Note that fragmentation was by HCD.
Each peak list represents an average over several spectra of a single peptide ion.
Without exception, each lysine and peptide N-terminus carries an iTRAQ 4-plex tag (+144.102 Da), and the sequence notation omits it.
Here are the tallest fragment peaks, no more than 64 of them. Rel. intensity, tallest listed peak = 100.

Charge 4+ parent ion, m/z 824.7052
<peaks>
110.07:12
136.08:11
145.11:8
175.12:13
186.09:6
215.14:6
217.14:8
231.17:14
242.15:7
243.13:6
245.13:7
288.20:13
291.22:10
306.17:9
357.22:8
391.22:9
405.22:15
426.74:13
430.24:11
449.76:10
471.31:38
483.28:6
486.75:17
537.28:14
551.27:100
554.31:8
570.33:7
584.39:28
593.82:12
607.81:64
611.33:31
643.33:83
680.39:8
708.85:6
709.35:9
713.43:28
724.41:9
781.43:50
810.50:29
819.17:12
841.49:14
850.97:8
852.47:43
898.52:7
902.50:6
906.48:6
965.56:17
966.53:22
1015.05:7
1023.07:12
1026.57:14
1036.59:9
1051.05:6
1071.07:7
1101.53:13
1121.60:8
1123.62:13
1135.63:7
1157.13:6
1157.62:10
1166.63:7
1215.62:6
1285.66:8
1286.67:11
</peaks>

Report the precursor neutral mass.
Subtract 1.00728 from the m/z and multiply the result by 4: 3294.792 Da.

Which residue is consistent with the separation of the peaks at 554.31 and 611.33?
With a residue mass of 57.02, glycine (G) matches the gap of 57.02.

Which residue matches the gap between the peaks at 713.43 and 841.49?
The difference is 128.06, which corresponds to glutamine (Q), residue mass 128.06.

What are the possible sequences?
VGAVLEQGQLQNTLHAQLQSALAGLGHEIR
Probability correct: 0.99

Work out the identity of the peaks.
{"781.43": "y7", "852.47": "y8", "471.31": "b4", "611.33": "y5", "713.43": "b6", "584.39": "b5", "966.53": "b17++", "965.56": "y9", "537.28": "y4-NH3", "1026.57": "b9", "841.49": "b7", "426.74": "y8++", "175.12": "y1", "1123.62": "y11", "288.20": "y2", "110.07": "H immonium", "1023.07": "b18++", "1157.62": "b21-NH3++", "391.22": "y7++", "1036.59": "y10", "306.17": "y5++", "724.41": "y6", "145.11": "intact tag", "850.97": "y16++", "554.31": "y4", "898.52": "b8", "1135.63": "y21++", "242.15": "internal QL", "1015.05": "y19++", "186.09": "internal QG", "243.13": "internal LE", "215.14": "internal TL", "1157.13": "b21-H2O++", "902.50": "b16++", "483.28": "y9++"}

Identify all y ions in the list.
y1, y2, y4, y5, y6, y7, y8, y9, y10, y11, y16, y19 and y21.

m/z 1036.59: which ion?
The ion at m/z 1036.59 is y10, corresponding to the last 10 residues (ALAGLGHEIR), charge 1+.